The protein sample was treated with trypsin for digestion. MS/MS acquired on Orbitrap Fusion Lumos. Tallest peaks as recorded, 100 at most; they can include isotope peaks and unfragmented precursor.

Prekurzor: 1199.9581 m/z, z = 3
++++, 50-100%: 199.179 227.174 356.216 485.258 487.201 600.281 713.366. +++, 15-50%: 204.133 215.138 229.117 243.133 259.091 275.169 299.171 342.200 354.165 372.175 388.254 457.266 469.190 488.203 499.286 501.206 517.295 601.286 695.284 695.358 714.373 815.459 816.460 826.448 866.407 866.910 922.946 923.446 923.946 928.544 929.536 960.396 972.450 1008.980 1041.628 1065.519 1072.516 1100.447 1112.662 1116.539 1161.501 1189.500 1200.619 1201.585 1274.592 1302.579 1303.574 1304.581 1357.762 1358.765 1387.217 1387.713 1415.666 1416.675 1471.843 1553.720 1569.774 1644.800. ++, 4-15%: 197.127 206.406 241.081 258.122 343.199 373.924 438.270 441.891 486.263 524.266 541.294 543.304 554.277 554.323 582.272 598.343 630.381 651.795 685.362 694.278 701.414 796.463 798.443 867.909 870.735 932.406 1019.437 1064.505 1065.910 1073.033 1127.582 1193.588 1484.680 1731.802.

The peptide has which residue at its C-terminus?
Lysine (K).

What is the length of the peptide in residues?
Peptide length = 34 residues.

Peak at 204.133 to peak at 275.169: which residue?
Here the gap is 71.036, a match for alanine (A) with its residue mass of 71.037.

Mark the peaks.
199.179 a2+; 204.133 y2+; 227.174 b2+; 275.169 y3+; 299.171 int. INA; 342.200 int. LDI; 354.165 int. IEE-H2O; 356.216 b3+; 372.175 int. IEE; 388.254 y4+; 457.266 a4+; 485.258 b4+; 486.263 b4+ iso1; 487.201 int. EELD; 488.203 int. EELD iso1; 499.286 y5-H2O+; 517.295 y5+; 598.343 b5+; 630.381 y6+; 695.358 b6-H2O+; 701.414 y7+; 713.366 b6+; 714.373 b6+ iso1; 815.459 y8+; 816.460 y8+ iso1; 826.448 b7+; 928.544 y9+; 972.450 b17++; 1041.628 y10+; 1064.505 b19++; 1112.662 y11+; 1357.762 y14+; 1358.765 y14+ iso1

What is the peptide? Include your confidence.
  LIEELDIPVMHDDQHGTAIISSAALINALELAGK (99%)

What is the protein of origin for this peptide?
Malate dehydrogenase (Oxaloacetate-decarboxylating) (NADP(+))., Phosphate acetyltransferase (Fjoh_1651, A5FJD9), residues 151 to 184.

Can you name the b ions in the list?
b2, b3, b4, b5, b6, b7, b17 and b19.